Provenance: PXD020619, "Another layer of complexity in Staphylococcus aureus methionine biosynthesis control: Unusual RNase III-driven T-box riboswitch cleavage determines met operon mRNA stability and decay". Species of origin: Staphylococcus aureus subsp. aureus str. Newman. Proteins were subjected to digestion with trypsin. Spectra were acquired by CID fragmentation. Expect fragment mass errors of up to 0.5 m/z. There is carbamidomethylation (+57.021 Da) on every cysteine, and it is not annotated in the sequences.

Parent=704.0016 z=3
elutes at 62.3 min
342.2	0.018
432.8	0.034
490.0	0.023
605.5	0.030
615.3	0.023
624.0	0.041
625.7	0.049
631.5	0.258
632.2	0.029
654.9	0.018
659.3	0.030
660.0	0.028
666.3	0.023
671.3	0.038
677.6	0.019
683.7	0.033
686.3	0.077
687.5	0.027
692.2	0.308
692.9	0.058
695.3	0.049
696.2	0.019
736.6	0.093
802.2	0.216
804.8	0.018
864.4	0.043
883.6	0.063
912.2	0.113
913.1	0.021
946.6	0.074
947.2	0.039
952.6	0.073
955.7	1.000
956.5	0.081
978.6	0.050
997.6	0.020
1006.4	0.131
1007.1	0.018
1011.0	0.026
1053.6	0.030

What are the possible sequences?
VTSGYMGGHIENPTYEQVK, near certain

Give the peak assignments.
* 432.8 = y7^2
* 624.0 = b12^2
* 631.5 = y17-H2O^3
* 666.3 = y5
* 736.6 = y13^2
* 802.2 = y14^2
* 864.4 = y7
* 883.6 = y15^2
* 912.2 = y16^2
* 955.7 = y17^2
* 978.6 = y8
* 1006.4 = y18^2